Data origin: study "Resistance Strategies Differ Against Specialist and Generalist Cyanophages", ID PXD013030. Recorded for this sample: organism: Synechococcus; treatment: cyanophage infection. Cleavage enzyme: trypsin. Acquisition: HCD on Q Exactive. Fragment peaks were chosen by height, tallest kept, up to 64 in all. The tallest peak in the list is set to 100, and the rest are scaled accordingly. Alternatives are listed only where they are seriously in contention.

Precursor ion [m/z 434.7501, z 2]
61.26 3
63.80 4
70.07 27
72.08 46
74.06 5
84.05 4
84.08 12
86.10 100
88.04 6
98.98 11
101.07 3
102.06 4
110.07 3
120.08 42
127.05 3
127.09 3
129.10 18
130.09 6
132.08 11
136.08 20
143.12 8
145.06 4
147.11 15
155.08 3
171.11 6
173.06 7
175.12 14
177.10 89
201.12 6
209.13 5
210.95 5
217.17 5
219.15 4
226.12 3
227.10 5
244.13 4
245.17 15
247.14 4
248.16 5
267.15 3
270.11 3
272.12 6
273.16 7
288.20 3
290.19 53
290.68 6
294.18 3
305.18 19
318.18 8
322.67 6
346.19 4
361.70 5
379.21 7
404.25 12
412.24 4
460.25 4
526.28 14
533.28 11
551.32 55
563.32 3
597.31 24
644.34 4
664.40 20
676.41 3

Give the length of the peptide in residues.
Residues: 7.

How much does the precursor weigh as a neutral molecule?
867.486 Da = 2 × (m/z − 1.00728).

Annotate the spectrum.
86.10 -> Imm-L/I; 177.10 -> a1; 551.32 -> y5; 290.19 -> a2; 72.08 -> Imm-V; 120.08 -> Imm-F; 664.40 -> y6; 305.18 -> y3; 129.10 -> y1-H2O; 147.11 -> y1; 84.08 -> Imm-K-NH3; 404.25 -> y4; 318.18 -> b2; 130.09 -> y1-NH3; 74.06 -> Imm-T; 248.16 -> y2; 219.15 -> int. FV-CO; 247.14 -> int. FV

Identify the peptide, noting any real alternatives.
(+57.02)-FLFVGTK
Match probability: 0.85

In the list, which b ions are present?
b2.